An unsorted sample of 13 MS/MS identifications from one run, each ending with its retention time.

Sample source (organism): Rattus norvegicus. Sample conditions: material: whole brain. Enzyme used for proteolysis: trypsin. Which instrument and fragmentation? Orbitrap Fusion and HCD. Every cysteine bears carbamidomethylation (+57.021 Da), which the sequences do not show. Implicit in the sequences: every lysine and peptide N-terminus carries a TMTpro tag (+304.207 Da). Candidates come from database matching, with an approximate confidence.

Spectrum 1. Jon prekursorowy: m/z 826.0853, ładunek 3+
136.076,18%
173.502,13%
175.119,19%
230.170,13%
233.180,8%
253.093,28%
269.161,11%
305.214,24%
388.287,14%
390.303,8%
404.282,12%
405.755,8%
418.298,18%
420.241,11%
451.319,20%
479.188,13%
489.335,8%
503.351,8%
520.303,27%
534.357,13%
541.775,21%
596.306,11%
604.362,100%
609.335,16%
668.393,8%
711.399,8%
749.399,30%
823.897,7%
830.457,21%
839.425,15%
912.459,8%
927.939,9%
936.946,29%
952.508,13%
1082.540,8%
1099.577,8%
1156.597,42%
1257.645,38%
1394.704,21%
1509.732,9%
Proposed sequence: IADPEHDHTGFLTEYVATR - near certain, 99%
Labelled peaks:
136.076,18% imm Y
173.502,13% unassigned
175.119,19% y_1
230.170,13% unassigned
233.180,8% unassigned
253.093,28% internal HD
269.161,11% unassigned
305.214,24% intact tag
388.287,14% unassigned
390.303,8% a_1
404.282,12% unassigned
405.755,8% unassigned
418.298,18% b_1
420.241,11% unassigned
451.319,20% unassigned
479.188,13% internal DPEH
489.335,8% b_2
503.351,8% unassigned
520.303,27% unassigned
534.357,13% unassigned
541.775,21% b_7²⁺
596.306,11% unassigned
604.362,100% b_3
609.335,16% y_5
668.393,8% unassigned
711.399,8% unassigned
749.399,30% unassigned
823.897,7% y_14²⁺
830.457,21% b_5
839.425,15% y_7
912.459,8% unassigned
927.939,9% y_16-H2O²⁺
936.946,29% y_16²⁺
952.508,13% y_8
1082.540,8% b_7
1099.577,8% y_9
1156.597,42% y_10
1257.645,38% y_11
1394.704,21% y_12
1509.732,9% y_13
Retention time: 58.8 min

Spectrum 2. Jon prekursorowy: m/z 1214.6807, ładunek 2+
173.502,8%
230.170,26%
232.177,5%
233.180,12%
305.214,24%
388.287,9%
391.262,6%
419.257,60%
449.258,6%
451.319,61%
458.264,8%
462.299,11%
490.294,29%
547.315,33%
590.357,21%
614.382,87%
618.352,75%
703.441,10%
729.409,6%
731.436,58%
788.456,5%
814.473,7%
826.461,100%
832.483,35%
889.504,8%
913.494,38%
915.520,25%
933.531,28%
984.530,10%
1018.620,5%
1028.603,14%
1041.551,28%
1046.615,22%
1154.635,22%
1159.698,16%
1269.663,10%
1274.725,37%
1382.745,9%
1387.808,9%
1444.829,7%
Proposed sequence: NAGALTTLLDLGASPDYK - near certain, 99%
Labelled peaks:
173.502,8% unassigned
230.170,26% unassigned
232.177,5% unassigned
233.180,12% unassigned
305.214,24% intact tag
388.287,9% unassigned
391.262,6% a_1
419.257,60% b_1
449.258,6% unassigned
451.319,61% y_1
458.264,8% unassigned
462.299,11% a_2
490.294,29% b_2
547.315,33% b_3
590.357,21% a_4
614.382,87% y_2
618.352,75% b_4
703.441,10% a_5
729.409,6% y_3
731.436,58% b_5
788.456,5% unassigned
814.473,7% b_6-H2O
826.461,100% y_4
832.483,35% b_6
889.504,8% unassigned
913.494,38% y_5
915.520,25% b_7-H2O
933.531,28% b_7
984.530,10% y_6
1018.620,5% a_8
1028.603,14% b_8-H2O
1041.551,28% y_7
1046.615,22% b_8
1154.635,22% y_8
1159.698,16% b_9
1269.663,10% y_9
1274.725,37% b_10
1382.745,9% y_10
1387.808,9% b_11
1444.829,7% b_12
Retention time: 94.0 min

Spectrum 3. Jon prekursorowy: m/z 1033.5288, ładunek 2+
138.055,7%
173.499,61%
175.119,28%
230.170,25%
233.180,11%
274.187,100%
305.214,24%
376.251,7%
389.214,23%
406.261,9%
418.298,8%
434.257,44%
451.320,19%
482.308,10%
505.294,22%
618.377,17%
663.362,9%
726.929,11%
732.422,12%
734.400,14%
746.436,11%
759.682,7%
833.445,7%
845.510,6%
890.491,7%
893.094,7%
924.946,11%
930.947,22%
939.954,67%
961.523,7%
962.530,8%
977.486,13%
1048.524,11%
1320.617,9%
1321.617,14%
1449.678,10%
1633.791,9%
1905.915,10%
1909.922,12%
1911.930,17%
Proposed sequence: EALQGSAWQLSSDDVR - near certain, 99%
Labelled peaks:
138.055,7% unassigned
173.499,61% unassigned
175.119,28% y_1
230.170,25% unassigned
233.180,11% unassigned
274.187,100% y_2
305.214,24% intact tag
376.251,7% unassigned
389.214,23% y_3
406.261,9% a_1
418.298,8% unassigned
434.257,44% b_1
451.320,19% unassigned
482.308,10% unassigned
505.294,22% b_2
618.377,17% b_3
663.362,9% unassigned
726.929,11% unassigned
732.422,12% unassigned
734.400,14% unassigned
746.436,11% b_4
759.682,7% unassigned
833.445,7% unassigned
845.510,6% unassigned
890.491,7% b_6
893.094,7% unassigned
924.946,11% unassigned
930.947,22% unassigned
939.954,67% unassigned
961.523,7% b_7
962.530,8% b_7 M+1
977.486,13% unassigned
1048.524,11% unassigned
1320.617,9% y_12
1321.617,14% unassigned
1449.678,10% unassigned
1633.791,9% unassigned
1905.915,10% unassigned
1909.922,12% unassigned
1911.930,17% unassigned
Retention time: 57.0 min

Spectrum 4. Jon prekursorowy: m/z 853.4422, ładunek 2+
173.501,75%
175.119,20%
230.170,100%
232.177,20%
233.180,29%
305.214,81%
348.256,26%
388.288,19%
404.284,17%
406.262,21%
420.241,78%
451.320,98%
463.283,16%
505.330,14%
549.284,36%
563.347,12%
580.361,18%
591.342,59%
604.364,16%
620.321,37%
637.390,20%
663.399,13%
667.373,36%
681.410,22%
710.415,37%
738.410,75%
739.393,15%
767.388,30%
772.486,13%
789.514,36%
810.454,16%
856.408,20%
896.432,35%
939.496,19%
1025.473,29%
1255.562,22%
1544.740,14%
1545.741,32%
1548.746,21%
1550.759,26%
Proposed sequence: DEAFEETEK - near certain, 99%
Labelled peaks:
173.501,75% unassigned
175.119,20% unassigned
230.170,100% unassigned
232.177,20% unassigned
233.180,29% unassigned
305.214,81% intact tag
348.256,26% unassigned
388.288,19% unassigned
404.284,17% unassigned
406.262,21% unassigned
420.241,78% b_1
451.320,98% y_1
463.283,16% unassigned
505.330,14% unassigned
549.284,36% b_2
563.347,12% unassigned
580.361,18% y_2
591.342,59% unassigned
604.364,16% unassigned
620.321,37% b_3
637.390,20% unassigned
663.399,13% y_3-H2O
667.373,36% unassigned
681.410,22% y_3
710.415,37% unassigned
738.410,75% unassigned
739.393,15% a_4
767.388,30% b_4
772.486,13% unassigned
789.514,36% unassigned
810.454,16% y_4
856.408,20% unassigned
896.432,35% b_5
939.496,19% y_5
1025.473,29% b_6
1255.562,22% b_8
1544.740,14% unassigned
1545.741,32% unassigned
1548.746,21% unassigned
1550.759,26% unassigned
Retention time: 32.8 min

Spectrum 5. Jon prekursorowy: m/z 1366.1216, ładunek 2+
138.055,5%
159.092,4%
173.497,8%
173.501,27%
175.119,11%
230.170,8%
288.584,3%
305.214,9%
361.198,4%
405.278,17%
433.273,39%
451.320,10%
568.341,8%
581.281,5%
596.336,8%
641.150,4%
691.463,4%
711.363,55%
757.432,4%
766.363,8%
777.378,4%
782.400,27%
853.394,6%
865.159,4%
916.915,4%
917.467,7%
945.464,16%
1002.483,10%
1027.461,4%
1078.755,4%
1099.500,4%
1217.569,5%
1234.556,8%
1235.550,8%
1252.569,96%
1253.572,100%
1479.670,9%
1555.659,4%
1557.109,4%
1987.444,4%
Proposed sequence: QYDAYGSAGFDPGASSSGQGYWR - near certain, 99%
Labelled peaks:
138.055,5% unassigned
159.092,4% imm W
173.497,8% unassigned
173.501,27% unassigned
175.119,11% y_1
230.170,8% unassigned
288.584,3% unassigned
305.214,9% intact tag
361.198,4% y_2
405.278,17% a_1
433.273,39% b_1
451.320,10% unassigned
568.341,8% a_2
581.281,5% y_4
596.336,8% b_2
641.150,4% unassigned
691.463,4% unassigned
711.363,55% b_3
757.432,4% unassigned
766.363,8% y_6
777.378,4% unassigned
782.400,27% b_4
853.394,6% y_7
865.159,4% unassigned
916.915,4% unassigned
917.467,7% a_5
945.464,16% b_5
1002.483,10% b_6
1027.461,4% y_9
1078.755,4% unassigned
1099.500,4% unassigned
1217.569,5% b_9
1234.556,8% y_12-H2O
1235.550,8% y_12-NH3
1252.569,96% y_12
1253.572,100% y_12 M+1
1479.670,9% b_11
1555.659,4% unassigned
1557.109,4% unassigned
1987.444,4% unassigned
Retention time: 60.3 min

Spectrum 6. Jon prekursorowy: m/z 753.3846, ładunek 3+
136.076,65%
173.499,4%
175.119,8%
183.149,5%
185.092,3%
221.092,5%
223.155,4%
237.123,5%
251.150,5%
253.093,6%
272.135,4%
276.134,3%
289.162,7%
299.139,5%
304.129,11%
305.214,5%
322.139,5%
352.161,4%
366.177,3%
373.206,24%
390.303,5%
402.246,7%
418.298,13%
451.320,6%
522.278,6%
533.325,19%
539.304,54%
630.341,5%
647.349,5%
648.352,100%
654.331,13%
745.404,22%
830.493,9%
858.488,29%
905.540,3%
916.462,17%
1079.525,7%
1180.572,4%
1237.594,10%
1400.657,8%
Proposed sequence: IDDPIYGTYYVDHINR - near certain, 99%
Labelled peaks:
136.076,65% imm Y
173.499,4% unassigned
175.119,8% y_1
183.149,5% unassigned
185.092,3% unassigned
221.092,5% internal YG
223.155,4% internal HI-CO
237.123,5% unassigned
251.150,5% internal HI
253.093,6% internal DH
272.135,4% y_2-NH3
276.134,3% unassigned
289.162,7% y_2
299.139,5% unassigned
304.129,11% internal YGT-H2O
305.214,5% intact tag
322.139,5% internal YGT
352.161,4% internal VDH
366.177,3% internal DHI
373.206,24% unassigned
390.303,5% a_1
402.246,7% y_3
418.298,13% b_1
451.320,6% unassigned
522.278,6% y_4-NH3
533.325,19% b_2
539.304,54% y_4
630.341,5% b_3-H2O
647.349,5% unassigned
648.352,100% b_3
654.331,13% y_5
745.404,22% b_4
830.493,9% a_5
858.488,29% b_5
905.540,3% unassigned
916.462,17% y_7
1079.525,7% y_8
1180.572,4% y_9
1237.594,10% y_10
1400.657,8% y_11
Retention time: 66.0 min

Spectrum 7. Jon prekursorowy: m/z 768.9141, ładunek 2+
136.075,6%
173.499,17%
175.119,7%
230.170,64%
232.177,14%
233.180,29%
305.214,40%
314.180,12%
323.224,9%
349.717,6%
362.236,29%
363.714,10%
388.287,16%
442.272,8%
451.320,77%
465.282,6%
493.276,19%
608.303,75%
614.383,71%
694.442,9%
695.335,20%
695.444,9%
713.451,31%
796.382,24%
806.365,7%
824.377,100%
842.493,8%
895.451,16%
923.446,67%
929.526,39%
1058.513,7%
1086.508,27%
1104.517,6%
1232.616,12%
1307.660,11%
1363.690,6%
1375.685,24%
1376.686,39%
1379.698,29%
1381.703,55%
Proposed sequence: GMDSEVYK - near certain, 99%
Labelled peaks:
136.075,6% imm Y
173.499,17% unassigned
175.119,7% unassigned
230.170,64% unassigned
232.177,14% unassigned
233.180,29% unassigned
305.214,40% intact tag
314.180,12% unassigned
323.224,9% unassigned
349.717,6% unassigned
362.236,29% b_1
363.714,10% unassigned
388.287,16% unassigned
442.272,8% unassigned
451.320,77% y_1
465.282,6% a_2
493.276,19% b_2
608.303,75% b_3
614.383,71% y_2
694.442,9% unassigned
695.335,20% b_4
695.444,9% y_3-H2O
713.451,31% y_3
796.382,24% a_5
806.365,7% b_5-H2O
824.377,100% b_5
842.493,8% y_4
895.451,16% a_6
923.446,67% b_6
929.526,39% y_5
1058.513,7% a_7
1086.508,27% b_7
1104.517,6% unassigned
1232.616,12% unassigned
1307.660,11% unassigned
1363.690,6% unassigned
1375.685,24% unassigned
1376.686,39% unassigned
1379.698,29% unassigned
1381.703,55% unassigned
Retention time: 33.6 min

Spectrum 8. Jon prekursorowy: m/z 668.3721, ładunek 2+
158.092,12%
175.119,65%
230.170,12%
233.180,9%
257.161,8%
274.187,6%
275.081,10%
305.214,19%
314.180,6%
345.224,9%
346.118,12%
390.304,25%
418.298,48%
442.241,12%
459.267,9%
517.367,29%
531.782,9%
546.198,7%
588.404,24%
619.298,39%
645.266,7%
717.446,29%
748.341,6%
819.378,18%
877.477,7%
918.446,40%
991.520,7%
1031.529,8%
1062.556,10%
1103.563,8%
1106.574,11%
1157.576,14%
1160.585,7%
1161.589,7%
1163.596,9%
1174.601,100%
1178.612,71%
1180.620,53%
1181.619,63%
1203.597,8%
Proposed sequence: IVAECNAVR - near certain, 99%
Labelled peaks:
158.092,12% y_1-NH3
175.119,65% y_1
230.170,12% unassigned
233.180,9% unassigned
257.161,8% y_2-NH3
274.187,6% y_2
275.081,10% internal CN
305.214,19% intact tag
314.180,6% unassigned
345.224,9% y_3
346.118,12% internal CNA
390.304,25% a_1
418.298,48% b_1
442.241,12% y_4-NH3
459.267,9% y_4
517.367,29% b_2
531.782,9% unassigned
546.198,7% unassigned
588.404,24% b_3
619.298,39% y_5
645.266,7% unassigned
717.446,29% b_4
748.341,6% y_6
819.378,18% y_7
877.477,7% b_5
918.446,40% y_8
991.520,7% b_6
1031.529,8% unassigned
1062.556,10% b_7
1103.563,8% unassigned
1106.574,11% unassigned
1157.576,14% unassigned
1160.585,7% unassigned
1161.589,7% unassigned
1163.596,9% unassigned
1174.601,100% unassigned
1178.612,71% unassigned
1180.620,53% unassigned
1181.619,63% unassigned
1203.597,8% unassigned
Retention time: 26.5 min

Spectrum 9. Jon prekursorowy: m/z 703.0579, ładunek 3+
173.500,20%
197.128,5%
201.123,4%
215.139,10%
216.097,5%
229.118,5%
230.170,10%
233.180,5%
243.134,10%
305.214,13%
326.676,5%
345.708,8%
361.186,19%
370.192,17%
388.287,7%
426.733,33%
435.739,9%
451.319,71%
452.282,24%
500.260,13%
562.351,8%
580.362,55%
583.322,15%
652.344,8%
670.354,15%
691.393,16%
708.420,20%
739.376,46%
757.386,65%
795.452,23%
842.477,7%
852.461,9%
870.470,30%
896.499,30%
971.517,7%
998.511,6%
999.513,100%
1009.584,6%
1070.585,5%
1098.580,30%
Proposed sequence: FMSSIEVITSQEK - near certain, 99%
Labelled peaks:
173.500,20% unassigned
197.128,5% internal IT-H2O
201.123,4% internal SI
215.139,10% internal IT
216.097,5% internal SQ
229.118,5% internal EV
230.170,10% unassigned
233.180,5% unassigned
243.134,10% internal IE
305.214,13% intact tag
326.676,5% unassigned
345.708,8% y_3-H2O²⁺
361.186,19% unassigned
370.192,17% unassigned
388.287,7% unassigned
426.733,33% unassigned
435.739,9% unassigned
451.319,71% y_1
452.282,24% b_1
500.260,13% unassigned
562.351,8% y_2-H2O
580.362,55% y_2
583.322,15% b_2
652.344,8% b_3-H2O
670.354,15% b_3
691.393,16% y_3-NH3
708.420,20% y_3
739.376,46% b_4-H2O
757.386,65% b_4
795.452,23% y_4
842.477,7% a_5
852.461,9% b_5-H2O
870.470,30% b_5
896.499,30% y_5
971.517,7% a_6
998.511,6% unassigned
999.513,100% b_6
1009.584,6% y_6
1070.585,5% a_7
1098.580,30% b_7
Retention time: 90.0 min

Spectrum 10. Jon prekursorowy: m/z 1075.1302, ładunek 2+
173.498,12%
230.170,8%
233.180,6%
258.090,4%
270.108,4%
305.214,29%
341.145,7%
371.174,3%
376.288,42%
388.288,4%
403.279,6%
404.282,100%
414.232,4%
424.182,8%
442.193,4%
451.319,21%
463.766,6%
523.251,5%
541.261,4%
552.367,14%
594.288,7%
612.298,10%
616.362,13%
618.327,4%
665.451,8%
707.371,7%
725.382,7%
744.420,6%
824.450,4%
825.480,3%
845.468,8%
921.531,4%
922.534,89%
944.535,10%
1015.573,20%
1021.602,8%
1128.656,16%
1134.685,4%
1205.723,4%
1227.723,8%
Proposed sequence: VPDGATVALVPCLTK - near certain, 99%
Labelled peaks:
173.498,12% unassigned
230.170,8% unassigned
233.180,6% unassigned
258.090,4% internal PC
270.108,4% internal PDG
305.214,29% intact tag
341.145,7% internal PDGA
371.174,3% internal PCL
376.288,42% a_1
388.288,4% unassigned
403.279,6% unassigned
404.282,100% b_1
414.232,4% unassigned
424.182,8% unassigned
442.193,4% internal PDGAT
451.319,21% y_1
463.766,6% unassigned
523.251,5% unassigned
541.261,4% internal PDGATV
552.367,14% y_2
594.288,7% unassigned
612.298,10% unassigned
616.362,13% b_3
618.327,4% unassigned
665.451,8% y_3
707.371,7% unassigned
725.382,7% unassigned
744.420,6% b_5
824.450,4% unassigned
825.480,3% y_4
845.468,8% b_6
921.531,4% unassigned
922.534,89% y_5
944.535,10% b_7
1015.573,20% b_8
1021.602,8% y_6
1128.656,16% b_9
1134.685,4% y_7
1205.723,4% y_8
1227.723,8% b_10
Retention time: 87.6 min

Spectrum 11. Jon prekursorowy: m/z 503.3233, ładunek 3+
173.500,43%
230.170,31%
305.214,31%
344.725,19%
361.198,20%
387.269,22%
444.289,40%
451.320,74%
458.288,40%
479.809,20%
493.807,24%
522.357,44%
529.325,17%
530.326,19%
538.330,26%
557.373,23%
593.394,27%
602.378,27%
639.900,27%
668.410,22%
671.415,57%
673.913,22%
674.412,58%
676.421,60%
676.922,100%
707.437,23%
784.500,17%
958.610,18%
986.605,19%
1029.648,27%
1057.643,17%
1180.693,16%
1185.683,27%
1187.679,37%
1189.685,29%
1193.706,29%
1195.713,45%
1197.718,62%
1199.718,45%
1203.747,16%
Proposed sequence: RLNINAAK - near certain, 99%
Labelled peaks:
173.500,43% unassigned
230.170,31% unassigned
305.214,31% intact tag
344.725,19% b_3²⁺
361.198,20% unassigned
387.269,22% unassigned
444.289,40% unassigned
451.320,74% y_1
458.288,40% b_5²⁺
479.809,20% unassigned
493.807,24% b_6²⁺
522.357,44% y_2
529.325,17% b_7²⁺
530.326,19% unassigned
538.330,26% unassigned
557.373,23% b_2-NH3
593.394,27% y_3
602.378,27% unassigned
639.900,27% unassigned
668.410,22% unassigned
671.415,57% b_3-NH3
673.913,22% unassigned
674.412,58% unassigned
676.421,60% unassigned
676.922,100% unassigned
707.437,23% y_4
784.500,17% b_4-NH3
958.610,18% a_6
986.605,19% b_6
1029.648,27% a_7
1057.643,17% b_7
1180.693,16% unassigned
1185.683,27% unassigned
1187.679,37% unassigned
1189.685,29% unassigned
1193.706,29% unassigned
1195.713,45% unassigned
1197.718,62% unassigned
1199.718,45% unassigned
1203.747,16% unassigned
Retention time: 30.4 min

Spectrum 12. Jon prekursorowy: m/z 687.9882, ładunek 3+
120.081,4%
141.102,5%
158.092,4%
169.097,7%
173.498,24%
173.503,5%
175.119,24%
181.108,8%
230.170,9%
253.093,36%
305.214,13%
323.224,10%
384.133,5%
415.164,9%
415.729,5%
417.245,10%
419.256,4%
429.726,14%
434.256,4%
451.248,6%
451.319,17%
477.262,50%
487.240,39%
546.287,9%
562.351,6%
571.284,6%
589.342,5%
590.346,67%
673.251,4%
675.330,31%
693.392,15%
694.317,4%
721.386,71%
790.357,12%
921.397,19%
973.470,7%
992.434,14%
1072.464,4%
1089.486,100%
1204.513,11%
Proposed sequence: GDLMHDPAMDEELER - near certain, 99%
Labelled peaks:
120.081,4% unassigned
141.102,5% internal PA-CO
158.092,4% y_1-NH3
169.097,7% internal PA
173.498,24% unassigned
173.503,5% unassigned
175.119,24% y_1
181.108,8% unassigned
230.170,9% unassigned
253.093,36% internal HD
305.214,13% intact tag
323.224,10% unassigned
384.133,5% internal MHD
415.164,9% internal DPAM
415.729,5% unassigned
417.245,10% y_3
419.256,4% unassigned
429.726,14% b_5²⁺
434.256,4% unassigned
451.248,6% unassigned
451.319,17% unassigned
477.262,50% b_2
487.240,39% b_6²⁺
546.287,9% y_4
562.351,6% a_3
571.284,6% b_8²⁺
589.342,5% unassigned
590.346,67% b_3
673.251,4% internal PAMDEE
675.330,31% y_5
693.392,15% a_4
694.317,4% b_10²⁺
721.386,71% b_4
790.357,12% y_6
921.397,19% y_7
973.470,7% b_6
992.434,14% y_8
1072.464,4% y_9-NH3
1089.486,100% y_9
1204.513,11% y_10
Retention time: 47.7 min

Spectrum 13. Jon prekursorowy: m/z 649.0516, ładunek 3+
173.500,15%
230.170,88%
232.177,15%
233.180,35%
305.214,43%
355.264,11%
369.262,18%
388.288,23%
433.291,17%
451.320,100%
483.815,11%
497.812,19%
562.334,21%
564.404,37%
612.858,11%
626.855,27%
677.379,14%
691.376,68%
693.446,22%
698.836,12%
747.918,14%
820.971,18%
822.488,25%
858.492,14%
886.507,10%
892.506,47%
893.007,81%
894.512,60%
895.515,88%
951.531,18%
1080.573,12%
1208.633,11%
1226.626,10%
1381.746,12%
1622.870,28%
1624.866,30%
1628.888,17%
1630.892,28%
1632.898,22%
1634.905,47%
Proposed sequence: KQEEEEIK - very likely, 85%; or KQEEEELK - long shot, 15%
I/L variants: identical fragment masses.
Labelled peaks for the first candidate:
173.500,15% unassigned
230.170,88% unassigned
232.177,15% unassigned
233.180,35% unassigned
305.214,43% intact tag
355.264,11% unassigned
369.262,18% b_1²⁺
388.288,23% unassigned
433.291,17% b_2²⁺
451.320,100% y_1
483.815,11% unassigned
497.812,19% b_3²⁺
562.334,21% b_4²⁺
564.404,37% y_2
612.858,11% unassigned
626.855,27% b_5²⁺
677.379,14% unassigned
691.376,68% b_6²⁺
693.446,22% y_3
698.836,12% unassigned
747.918,14% b_7²⁺
820.971,18% unassigned
822.488,25% y_4
858.492,14% unassigned
886.507,10% unassigned
892.506,47% unassigned
893.007,81% unassigned
894.512,60% unassigned
895.515,88% unassigned
951.531,18% y_5
1080.573,12% y_6
1208.633,11% y_7
1226.626,10% unassigned
1381.746,12% b_6
1622.870,28% unassigned
1624.866,30% unassigned
1628.888,17% unassigned
1630.892,28% unassigned
1632.898,22% unassigned
1634.905,47% unassigned
Retention time: 24.5 min